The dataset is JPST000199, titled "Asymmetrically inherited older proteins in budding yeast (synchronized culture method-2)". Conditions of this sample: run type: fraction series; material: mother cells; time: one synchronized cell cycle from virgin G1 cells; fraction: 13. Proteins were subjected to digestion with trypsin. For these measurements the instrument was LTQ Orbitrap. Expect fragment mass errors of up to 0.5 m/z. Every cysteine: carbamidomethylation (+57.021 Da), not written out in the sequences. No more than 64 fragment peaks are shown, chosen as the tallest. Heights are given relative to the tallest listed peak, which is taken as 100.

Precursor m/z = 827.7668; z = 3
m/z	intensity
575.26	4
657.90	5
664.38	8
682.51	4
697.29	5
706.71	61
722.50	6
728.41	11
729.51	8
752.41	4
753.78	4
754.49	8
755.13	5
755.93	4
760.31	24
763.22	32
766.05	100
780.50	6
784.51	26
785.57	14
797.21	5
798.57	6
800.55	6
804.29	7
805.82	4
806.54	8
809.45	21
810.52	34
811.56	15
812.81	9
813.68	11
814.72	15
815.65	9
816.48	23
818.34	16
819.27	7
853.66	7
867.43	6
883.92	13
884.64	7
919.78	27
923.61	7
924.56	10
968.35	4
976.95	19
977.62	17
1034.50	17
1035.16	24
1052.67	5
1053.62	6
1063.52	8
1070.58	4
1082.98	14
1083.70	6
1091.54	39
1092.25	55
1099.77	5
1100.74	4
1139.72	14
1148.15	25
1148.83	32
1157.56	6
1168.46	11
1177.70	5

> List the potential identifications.
SVINDDANQLPHNPLTLQNLHK
Confidence: 0.99
Other possibilities: n/a

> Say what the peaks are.
766.05 (y20^3+), 706.71 (y12^2+), 1091.54 (y19^2+), 763.22 (y13^2+), 919.78 (y16^2+), 1148.15 (y20^2+), 976.95 (y17^2+ or b18-H2O^2+), 883.92 (y15^2+), 1168.46 (b21^2+), 728.41 (y19^3+), 1063.52 (y9), 657.90 (y11^2+), 1099.77 (b20^2+), 1177.70 (y10), 1070.58 (b10), 752.41 (y6)

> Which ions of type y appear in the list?
y6, y9, y10, y11, y12, y13, y15, y16, y19 and y20.